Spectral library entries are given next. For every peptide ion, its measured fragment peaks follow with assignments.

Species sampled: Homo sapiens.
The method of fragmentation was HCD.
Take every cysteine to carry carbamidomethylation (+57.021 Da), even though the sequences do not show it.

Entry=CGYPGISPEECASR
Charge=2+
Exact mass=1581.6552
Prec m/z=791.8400
m/z|intensità [%]|assegnazione
127.050|16.4|
129.101|8.3|
133.043|22.4|a1+
136.075|42.3|Y immonium
155.081|28.6|internal-PG
171.076|4.1|
175.119|11.1|y1+
187.071|11.6|
201.123|25.1|internal-IS
212.103|10.5|
218.059|73.1|b2+
229.118|10.8|
240.170|8.5|
248.068|4.4|
258.090|4.5|
268.164|10.3|internal-PGI
289.095|14.9|
302.098|4.0|
327.202|4.7|
337.187|9.4|
344.144|8.3|
353.127|23.3|a3+
355.197|13.3|internal-PGIS
364.096|4.1|
377.127|4.1|
381.122|85.2|b3+
424.680|5.0|y7++
493.220|5.0|y4+
601.777|52.9|y11++
620.284|7.9|
622.263|12.1|y5+
684.278|7.9|
684.770|4.1|
848.353|48.6|y7+
868.374|4.7|
935.387|61.6|y8+
983.402|4.8|
1048.466|9.0|y9+
1105.486|19.3|y10+
1202.547|100.0|y11+
END
Reliability: probable

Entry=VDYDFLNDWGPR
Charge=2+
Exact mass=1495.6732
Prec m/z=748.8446
m/z|intensità [%]|assegnazione
120.082|23.7|F immonium
129.103|7.7|
130.087|9.4|
136.077|57.7|Y immonium
147.114|16.0|
169.099|18.3|
175.120|10.0|y1+
187.109|11.6|a2+
215.103|21.6|b2+
217.138|13.4|
233.094|7.0|
235.110|7.7|internal-DF-CO
246.182|13.5|
251.104|21.6|internal-DY-CO
255.147|7.0|y2-NH3+
263.104|9.4|internal-DF
272.174|9.5|y2+
279.100|24.5|internal-DY
302.155|9.4|
305.101|68.8|
329.195|28.9|y3+
345.252|9.6|
394.127|20.1|internal-DYD
418.184|17.2|
426.168|7.4|internal-YDF
475.205|8.5|
515.276|100.0|y4+
549.344|12.5|
630.304|17.6|y5+
735.412|7.4|
744.347|58.2|y6+
792.429|31.5|
857.431|55.2|y7+
921.477|7.8|
1004.501|44.4|y8+
1061.536|12.8|
1065.619|10.4|
1079.543|16.8|
1119.527|21.9|y9+
1282.593|11.3|y10+
END
Reliability: confident

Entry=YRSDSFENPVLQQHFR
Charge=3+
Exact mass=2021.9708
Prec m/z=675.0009
m/z|intensità [%]|assegnazione
110.072|23.9|H immonium
115.051|17.6|
120.081|100.0|F immonium
129.103|37.5|
131.082|17.0|
133.086|23.9|
136.076|25.8|Y immonium
147.113|16.4|
157.061|60.6|
169.134|40.6|
173.130|17.6|
175.072|51.1|
175.119|37.5|y1+
176.107|18.6|
197.129|41.7|
201.124|18.2|
203.067|78.7|
207.113|51.8|
210.026|18.2|
221.128|29.3|
231.115|25.4|
235.108|29.2|
244.093|16.2|
249.124|30.2|
272.088|22.4|internal-SDS-H2O
277.119|18.7|
290.100|24.0|internal-SDS
322.188|27.2|y2+
391.162|23.1|internal-FEN
459.248|22.3|y3+
490.277|19.8|
512.789|64.1|y8++
569.810|20.9|y9++
587.306|28.3|y4+
639.334|18.2|
657.344|33.4|
715.366|47.7|y5+
828.451|68.4|y6+
1001.494|26.7|
1024.568|62.6|y8+
END
Reliability: confident